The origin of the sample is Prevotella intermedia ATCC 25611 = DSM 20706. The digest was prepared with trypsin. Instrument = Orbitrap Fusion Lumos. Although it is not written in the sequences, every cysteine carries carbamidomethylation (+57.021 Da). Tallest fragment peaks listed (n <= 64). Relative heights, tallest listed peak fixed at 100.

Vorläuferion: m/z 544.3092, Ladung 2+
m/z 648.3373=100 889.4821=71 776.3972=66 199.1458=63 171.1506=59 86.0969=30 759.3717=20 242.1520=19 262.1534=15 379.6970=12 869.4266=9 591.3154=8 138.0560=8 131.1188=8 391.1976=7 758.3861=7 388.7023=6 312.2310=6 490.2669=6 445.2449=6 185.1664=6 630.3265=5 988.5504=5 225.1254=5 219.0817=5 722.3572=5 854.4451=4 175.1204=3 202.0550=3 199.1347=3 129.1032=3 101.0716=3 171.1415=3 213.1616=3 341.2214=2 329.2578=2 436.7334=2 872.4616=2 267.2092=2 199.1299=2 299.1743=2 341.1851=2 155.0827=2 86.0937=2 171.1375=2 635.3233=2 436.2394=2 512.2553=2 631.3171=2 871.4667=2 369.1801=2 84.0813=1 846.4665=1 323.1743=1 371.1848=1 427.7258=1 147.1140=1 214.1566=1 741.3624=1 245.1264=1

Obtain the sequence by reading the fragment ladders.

Taking the precursor at m/z 544.3092 with its charge of 2+, we get a neutral mass of 1086.604 Da.

y series, C-terminal end first, starting from the mass of water plus a proton (19.018):
y1 175.1204: +156.1026 = R
y2 262.1534: +87.0330 = S
y3 391.1976: +129.0442 = E
y4 490.2669: +99.0693 = V
y5 591.3154: +101.0485 = T
y6 648.3373: +57.0219 = G
y7 776.3972: +128.0599 = Q
y8 889.4821: +113.0849 = L/I
y9 988.5504: +99.0683 = V
Difference between MH+ and the last y ion: 99.06 = V

The b ions, taken from the N-terminus, build up from a proton (1.007):
b2 199.1458: +198.1385 = a gap consistent with V + V
b3 312.2310: +113.0852 = L/I

The matched peptide is VVIQGTVESR, calculated mass 1086.603 Da. These steps cannot tell L from I.

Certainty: 0.99
Identified fragments: 648.3373 = y6; 889.4821 = y8; 776.3972 = y7; 199.1458 = b2; 171.1506 = a2; 86.0969 = L/I immonium; 759.3717 = y7-NH3; 242.1520 = internal IQ; 262.1534 = y2; 379.6970 = y7-H2O²⁺; 591.3154 = y5; 391.1976 = y3; 758.3861 = y7-H2O; 388.7023 = y7²⁺; 312.2310 = b3; 490.2669 = y4; 445.2449 = y8²⁺; 185.1664 = internal VI-CO; 630.3265 = y6-H2O; 988.5504 = y9; 175.1204 = y1; 101.0716 = Q immonium; 213.1616 = internal VI; 341.2214 = internal VIQ; 436.7334 = y8-NH3²⁺; 872.4616 = y8-NH3; 299.1743 = internal IQG; 436.2394 = y8-H2O²⁺; 631.3171 = y6-NH3; 871.4667 = y8-H2O; 214.1566 = internal IQ-CO; 245.1264 = y2-NH3